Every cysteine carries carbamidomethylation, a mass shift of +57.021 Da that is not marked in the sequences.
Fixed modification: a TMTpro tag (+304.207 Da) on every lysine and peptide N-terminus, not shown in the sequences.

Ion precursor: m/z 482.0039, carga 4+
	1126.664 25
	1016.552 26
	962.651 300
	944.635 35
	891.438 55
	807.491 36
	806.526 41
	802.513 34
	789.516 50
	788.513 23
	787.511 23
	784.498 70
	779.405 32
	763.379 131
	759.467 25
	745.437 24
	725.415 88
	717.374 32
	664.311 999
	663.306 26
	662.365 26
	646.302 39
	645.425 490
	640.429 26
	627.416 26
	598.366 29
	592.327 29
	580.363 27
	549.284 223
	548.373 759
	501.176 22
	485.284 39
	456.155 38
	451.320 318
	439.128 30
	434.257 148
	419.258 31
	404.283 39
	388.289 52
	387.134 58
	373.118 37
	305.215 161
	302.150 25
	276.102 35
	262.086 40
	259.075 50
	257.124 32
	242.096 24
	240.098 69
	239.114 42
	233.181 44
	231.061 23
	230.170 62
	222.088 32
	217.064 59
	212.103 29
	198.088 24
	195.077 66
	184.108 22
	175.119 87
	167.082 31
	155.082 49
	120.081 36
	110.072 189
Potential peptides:
* EDDVQQM[Oxidation]NPPK (confidence 99%)
Modifications: oxidation on M7 | Formula: C69[13C]14H135N17[15N]4O28S | Mass error: +0.4 ppm | Bonds covered: 9 of 10 | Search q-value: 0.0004 | Precursor neutral mass: 1923.986 Da
Peaks accounted for:
	1126.664 25 = n/a
	1016.552 26 = n/a
	962.651 300 = n/a
	944.635 35 = n/a
	891.438 55 = b5
	807.491 36 = n/a
	806.526 41 = n/a
	802.513 34 = n/a
	789.516 50 = n/a
	788.513 23 = n/a
	787.511 23 = n/a
	784.498 70 = n/a
	779.405 32 = n/a
	763.379 131 = b4
	759.467 25 = y4
	745.437 24 = n/a
	725.415 88 = n/a
	717.374 32 = n/a
	664.311 999 = b3
	663.306 26 = n/a
	662.365 26 = n/a
	646.302 39 = b3-H2O
	645.425 490 = y3
	640.429 26 = n/a
	627.416 26 = y3-H2O
	598.366 29 = n/a
	592.327 29 = n/a
	580.363 27 = n/a
	549.284 223 = b2
	548.373 759 = y2
	501.176 22 = n/a
	485.284 39 = n/a
	456.155 38 = n/a
	451.320 318 = y1
	439.128 30 = n/a
	434.257 148 = b1
	419.258 31 = n/a
	404.283 39 = n/a
	388.289 52 = n/a
	387.134 58 = n/a
	373.118 37 = n/a
	305.215 161 = tag ion
	302.150 25 = n/a
	276.102 35 = QM[Oxidation] internal
	262.086 40 = M[Oxidation]N internal
	259.075 50 = n/a
	257.124 32 = QQ internal
	242.096 24 = n/a
	240.098 69 = n/a
	239.114 42 = n/a
	233.181 44 = n/a
	231.061 23 = DD internal
	230.170 62 = n/a
	222.088 32 = n/a
	217.064 59 = n/a
	212.103 29 = NP internal
	198.088 24 = n/a
	195.077 66 = n/a
	184.108 22 = NP-CO internal
	175.119 87 = n/a
	167.082 31 = n/a
	155.082 49 = n/a
	120.081 36 = n/a
	110.072 189 = n/a

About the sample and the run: Biological source: Python bivittatus. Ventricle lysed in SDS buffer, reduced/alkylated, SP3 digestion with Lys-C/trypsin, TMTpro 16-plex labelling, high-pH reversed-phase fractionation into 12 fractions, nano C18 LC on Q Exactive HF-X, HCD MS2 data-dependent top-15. Sample conditions: material: heart ventricle tissue; mixed: pooled feeding timepoints (TMT multiplex). For digestion, trypsin was used. Instrument = Q Exactive HF-X. Where isotope peaks gave a fragment's charge, it was converted to its singly charged m/z.